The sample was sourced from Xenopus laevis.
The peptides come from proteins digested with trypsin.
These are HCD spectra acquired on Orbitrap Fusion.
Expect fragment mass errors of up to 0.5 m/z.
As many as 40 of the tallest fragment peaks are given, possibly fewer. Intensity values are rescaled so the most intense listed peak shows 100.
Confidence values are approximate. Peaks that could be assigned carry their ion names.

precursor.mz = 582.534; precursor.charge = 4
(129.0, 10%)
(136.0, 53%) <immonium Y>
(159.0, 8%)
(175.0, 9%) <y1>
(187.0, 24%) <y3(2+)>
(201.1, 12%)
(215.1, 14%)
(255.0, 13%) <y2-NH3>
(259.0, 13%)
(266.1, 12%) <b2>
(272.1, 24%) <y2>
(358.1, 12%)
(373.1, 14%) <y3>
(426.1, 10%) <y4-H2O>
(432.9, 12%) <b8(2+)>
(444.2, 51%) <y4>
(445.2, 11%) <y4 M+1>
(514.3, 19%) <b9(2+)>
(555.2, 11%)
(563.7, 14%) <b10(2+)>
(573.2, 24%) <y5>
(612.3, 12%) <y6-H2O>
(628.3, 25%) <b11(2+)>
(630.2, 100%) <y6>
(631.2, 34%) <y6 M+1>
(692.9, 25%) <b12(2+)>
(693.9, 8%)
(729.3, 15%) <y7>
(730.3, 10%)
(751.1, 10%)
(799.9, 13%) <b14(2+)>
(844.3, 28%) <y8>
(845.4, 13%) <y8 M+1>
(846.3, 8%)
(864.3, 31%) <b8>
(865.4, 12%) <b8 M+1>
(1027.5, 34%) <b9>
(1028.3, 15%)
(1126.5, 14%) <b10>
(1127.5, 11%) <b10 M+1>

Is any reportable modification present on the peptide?
No reportable modification.

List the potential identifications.
KHPDADSLYVEEVDVGEATPR
Match confidence: very strong, 99%

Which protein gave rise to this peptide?
Aminoacyl tRNA synthetase complex-interacting multifunctional protein 1 S homeolog isoform X1 (aimp1.S, A0A8J0TR51), residues 195 to 215; it is shared, with other genes numbering 2.

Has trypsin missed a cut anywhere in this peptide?
Missed after K1; count 1.

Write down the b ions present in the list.
b2, b8, b9, b10, b11, b12 and b14.

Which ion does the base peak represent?
The annotation at m/z 630.2 is y6, which stands for the last 6 residues (GEATPR), charge 1+.